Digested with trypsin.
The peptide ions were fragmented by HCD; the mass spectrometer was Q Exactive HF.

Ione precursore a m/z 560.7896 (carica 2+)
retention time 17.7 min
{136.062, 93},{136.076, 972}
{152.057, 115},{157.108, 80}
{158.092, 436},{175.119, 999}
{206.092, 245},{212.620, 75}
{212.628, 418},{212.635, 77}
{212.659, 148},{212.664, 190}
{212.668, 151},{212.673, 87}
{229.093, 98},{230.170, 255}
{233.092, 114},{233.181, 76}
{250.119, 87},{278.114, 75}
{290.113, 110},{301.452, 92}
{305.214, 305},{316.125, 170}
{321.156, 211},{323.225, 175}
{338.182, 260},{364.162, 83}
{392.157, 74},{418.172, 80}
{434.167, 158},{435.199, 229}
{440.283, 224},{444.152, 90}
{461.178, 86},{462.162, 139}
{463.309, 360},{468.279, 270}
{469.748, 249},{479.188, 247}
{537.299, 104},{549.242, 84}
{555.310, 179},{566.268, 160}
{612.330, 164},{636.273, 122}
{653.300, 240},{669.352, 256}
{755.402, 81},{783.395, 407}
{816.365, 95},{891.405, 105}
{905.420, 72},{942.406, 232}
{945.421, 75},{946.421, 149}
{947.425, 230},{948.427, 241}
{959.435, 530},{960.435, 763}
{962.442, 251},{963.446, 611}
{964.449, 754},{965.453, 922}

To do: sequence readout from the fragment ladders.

The precursor is at m/z 560.7896, its charge is 2+, and its neutral mass is 1119.565 Da.

y-ion series, C-terminus onward, starting at 19.018 (water plus a proton):
y1 175.119: +156.101 = R
y2 338.182: +163.063 = Y
y(n) 566.268: +228.086 = a gap that may be M + P, or N + N (this step gives no order)
y(n) 653.300: +87.032 = S
Final y -> MH+: 467.27 = Y with the terminal +304.21

Reading from the N-terminal end, the b series starts at a proton (1.007):
b1 468.279: +467.272 = Y with the terminal +304.21
b2 555.310: +87.031 = S
b3 612.330: +57.020 = G
b4 669.352: +57.022 = G
b5 783.395: +114.043 = N
The whole peptide (MH+ - H2O) lies 319.17 above the last b ion, matching a gap that may be R + Y (this step gives no order)

Assigned peptide [TMTpro]-YSGGNYR, theoretical mass 1119.563 Da.

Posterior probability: 0.99
Fragment matches:
175.119  y1 +R
338.182  y2 +Y
566.268  y5 +GGN
653.300  y6 +S
468.279  b1 +[TMTpro]-Y
555.310  b2 +S
612.330  b3 +G
669.352  b4 +G
783.395  b5 +N
157.108  y1-18
158.092  y1-17
321.156  y2-17
435.199  y3-17
549.242  y5-17
636.273  y6-17
537.299  b2-18
440.283  a1
755.402  a5
229.093  int(GGN)
316.125  int(SGGN)
392.157  int(GGNY)
136.076  imm(Y)
305.214  whole tag